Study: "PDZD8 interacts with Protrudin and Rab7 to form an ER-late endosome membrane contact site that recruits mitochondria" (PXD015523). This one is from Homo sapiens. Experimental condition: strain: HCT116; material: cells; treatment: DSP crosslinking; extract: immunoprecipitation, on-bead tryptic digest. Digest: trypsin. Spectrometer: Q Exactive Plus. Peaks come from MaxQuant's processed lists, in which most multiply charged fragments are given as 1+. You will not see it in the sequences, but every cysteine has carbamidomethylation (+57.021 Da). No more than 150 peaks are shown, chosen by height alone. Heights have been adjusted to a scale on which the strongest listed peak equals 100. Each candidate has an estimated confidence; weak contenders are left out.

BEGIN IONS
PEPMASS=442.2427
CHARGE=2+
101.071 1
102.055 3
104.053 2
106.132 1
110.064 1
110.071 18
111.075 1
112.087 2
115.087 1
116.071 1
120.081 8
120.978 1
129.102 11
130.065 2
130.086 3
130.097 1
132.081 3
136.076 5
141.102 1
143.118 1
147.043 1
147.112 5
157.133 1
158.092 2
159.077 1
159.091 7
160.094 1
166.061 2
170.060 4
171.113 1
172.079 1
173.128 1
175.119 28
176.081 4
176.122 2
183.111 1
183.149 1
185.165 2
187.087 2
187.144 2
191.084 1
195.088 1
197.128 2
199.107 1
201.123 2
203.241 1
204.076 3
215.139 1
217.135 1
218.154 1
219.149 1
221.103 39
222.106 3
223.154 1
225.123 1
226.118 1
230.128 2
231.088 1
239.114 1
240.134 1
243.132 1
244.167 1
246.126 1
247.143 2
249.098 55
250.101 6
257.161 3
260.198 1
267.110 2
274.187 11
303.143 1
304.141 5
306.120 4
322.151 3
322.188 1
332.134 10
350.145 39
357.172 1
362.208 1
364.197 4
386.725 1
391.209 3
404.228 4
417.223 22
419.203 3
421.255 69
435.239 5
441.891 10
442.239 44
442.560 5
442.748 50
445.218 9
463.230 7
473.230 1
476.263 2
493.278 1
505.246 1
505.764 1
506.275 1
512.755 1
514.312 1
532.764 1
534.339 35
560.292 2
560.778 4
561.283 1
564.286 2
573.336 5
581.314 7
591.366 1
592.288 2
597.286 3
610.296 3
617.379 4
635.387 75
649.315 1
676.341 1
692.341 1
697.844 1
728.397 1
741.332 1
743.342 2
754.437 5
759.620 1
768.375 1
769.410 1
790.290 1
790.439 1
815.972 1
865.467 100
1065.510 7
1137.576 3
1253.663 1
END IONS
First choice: (pyro)-QHTIFVR (secure, 99%)
Modified residues: cyclisation to pyroglutamate on the N-terminus
Molecular formula: C41H62N12O10
Cleavages seen: 6 of 6
Protein: Protocadherin Fat 1 (FAT1, Q14517)
Protein's organism: Homo sapiens
Precursor neutral mass: 882.471 Da
Residues the ladder does not order: none
What each peak is:
ion	m/z
y1 +R	175.119
y2 +V	274.187
y3 +F	421.255
y4 +I	534.339
y5 +T	635.387
y6++ +H	386.725
b2 +(pyro)-QH	249.098
b3 +T	350.145
b4 +I	463.230
b5 +F	610.296
y1-NH3	158.092
y2-NH3	257.161
y3-NH3	404.228
y5-H2O	617.379
y6-H2O	754.437
b2-H2O	231.088
b3-H2O	332.134
b4-H2O	445.218
b5-H2O	592.288
b6-NH3	692.341
a2	221.103
a3	322.151
prec++	442.239
int(TI-CO)	187.144
int(TI-H2O)	197.128
int(TI)	215.139
int(FV-CO)	219.149
int(HT)	239.114
int(FV)	247.143
int(TIF)	362.208
immonium Q	101.071
immonium H	110.071
immonium R-NH3	112.087
immonium F	120.081
immonium H isotope	111.075
y1 isotope	176.122
a2 isotope	222.106
b2 isotope	250.101